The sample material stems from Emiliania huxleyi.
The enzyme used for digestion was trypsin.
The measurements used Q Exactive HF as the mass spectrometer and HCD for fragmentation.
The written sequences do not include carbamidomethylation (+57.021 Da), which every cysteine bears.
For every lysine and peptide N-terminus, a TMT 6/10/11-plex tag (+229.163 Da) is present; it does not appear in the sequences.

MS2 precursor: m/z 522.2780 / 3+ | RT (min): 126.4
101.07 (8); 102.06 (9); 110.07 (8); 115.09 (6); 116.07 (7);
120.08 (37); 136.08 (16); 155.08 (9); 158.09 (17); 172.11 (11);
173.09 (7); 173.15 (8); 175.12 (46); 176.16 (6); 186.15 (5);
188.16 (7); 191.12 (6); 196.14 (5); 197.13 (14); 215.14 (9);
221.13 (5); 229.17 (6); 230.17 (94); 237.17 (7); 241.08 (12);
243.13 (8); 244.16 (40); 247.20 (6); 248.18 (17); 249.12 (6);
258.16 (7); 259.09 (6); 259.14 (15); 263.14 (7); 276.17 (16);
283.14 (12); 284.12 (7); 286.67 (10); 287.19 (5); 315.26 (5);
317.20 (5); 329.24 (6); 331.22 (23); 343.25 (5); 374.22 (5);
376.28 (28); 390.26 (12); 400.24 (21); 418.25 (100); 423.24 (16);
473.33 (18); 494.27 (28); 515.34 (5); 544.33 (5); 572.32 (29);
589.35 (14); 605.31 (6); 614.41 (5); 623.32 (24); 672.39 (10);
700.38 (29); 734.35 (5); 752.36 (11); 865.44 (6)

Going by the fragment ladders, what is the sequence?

The neutral mass is 1563.812 Da for the 3+ precursor at m/z 522.2780.

For the y series, read from the C-terminus and start from water plus a proton (19.018):
y1 175.12: +156.10 = R
y2 276.17: +101.05 = T
y3 423.24: +147.07 = F
y4 494.27: +71.03 = A
y5 623.32: +129.05 = E
y6 752.36: +129.04 = E
y7 865.44: +113.08 = L/I
Between the last y ion and the whole peptide (MH+): 699.38 = a stretch of undetermined residues

Here is the b series, read from the N-terminus and starting from a proton (1.007):
b1 331.22: +330.21 = T with the terminal +229.16
b2 418.25: +87.03 = S
b4 572.32: +154.07 = possibly G + P (order not shown)
b5 700.38: +128.06 = Q

Reading, N- to C-terminus: TS{154.07}QLEEAFTR (unresolved stretches are given as masses). Mass does not tell L from I, so L stands for either.

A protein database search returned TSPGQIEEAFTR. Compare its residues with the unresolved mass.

Gap 154.07 -> PG (154.074)
Its calculated mass is 1563.810 Da, and the precursor gives 1563.812.

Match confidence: 0.99
Annotated peaks:
m/z 101.07: immonium Q
m/z 102.06: immonium E
m/z 120.08: immonium F
m/z 155.08: int. PG
m/z 158.09: y1-NH3
m/z 175.12: y1
m/z 215.14: int. IE-CO
m/z 221.13: int. FT-CO
m/z 230.17: intact tag
m/z 241.08: int. EE-H2O
m/z 243.13: int. IE
m/z 249.12: int. FT
m/z 258.16: y2-H2O
m/z 259.09: int. EE
m/z 259.14: y2-NH3
m/z 276.17: y2
m/z 283.14: int. PGQ
m/z 331.22: b1
m/z 390.26: a2
m/z 400.24: b2-H2O
m/z 418.25: b2
m/z 423.24: y3
m/z 494.27: y4
m/z 544.33: a4
m/z 572.32: b4
m/z 605.31: y5-H2O
m/z 623.32: y5
m/z 672.39: a5
m/z 700.38: b5
m/z 734.35: y6-H2O
m/z 752.36: y6
m/z 865.44: y7